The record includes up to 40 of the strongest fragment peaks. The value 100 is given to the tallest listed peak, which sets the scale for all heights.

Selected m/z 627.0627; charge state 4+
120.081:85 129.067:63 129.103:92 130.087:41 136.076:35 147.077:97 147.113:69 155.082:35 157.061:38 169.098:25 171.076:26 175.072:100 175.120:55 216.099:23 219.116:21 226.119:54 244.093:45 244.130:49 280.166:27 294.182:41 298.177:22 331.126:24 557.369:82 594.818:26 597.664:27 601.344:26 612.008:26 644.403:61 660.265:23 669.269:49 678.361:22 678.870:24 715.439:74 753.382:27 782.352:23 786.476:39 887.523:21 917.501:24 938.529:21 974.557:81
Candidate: SSSSSSQPEHSAM[Oxidation]LVSTAASPSLIK
How sure: 0.90
Modified residues: oxidation on M13; Calculated mass: 2504.2064 Da; Error: +6.1 ppm; Explained intensity: 64%; Taxon: Homo sapiens; Observed mass: 2504.222 Da; Stretches of unproven order: S3-M13, L14-V15, P21-I24
Fragment matches: y_1-H2O 129.103, y_1-NH3 130.087, a_2 147.077, y_1 147.113, b_2-H2O 157.061, b_2 175.072, internal-SQ 216.099, internal-QP 226.119, b_3-H2O 244.093, internal-TAA 244.130, internal-PSL-H2O 280.166, internal-PSL 298.177, b_4-H2O 331.126, y_5 557.369, y_6 644.403, b_13++ 660.265, internal-PEHSAM[Oxidation] 669.269, y_7 715.439, y_8 786.476, y_9 887.523, y_10 974.557

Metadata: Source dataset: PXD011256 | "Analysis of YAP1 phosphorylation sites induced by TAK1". Organism of origin: Homo sapiens. Sample details: strain: HEK293T; material: cells; genotype: Flag-YAP with HA-TAK1 overexpression; extract: anti-Flag immunoprecipitate (YAP). Proteins were digested with trypsin. Mass spectrometer: LTQ Orbitrap Elite. Fragmentation method: HCD.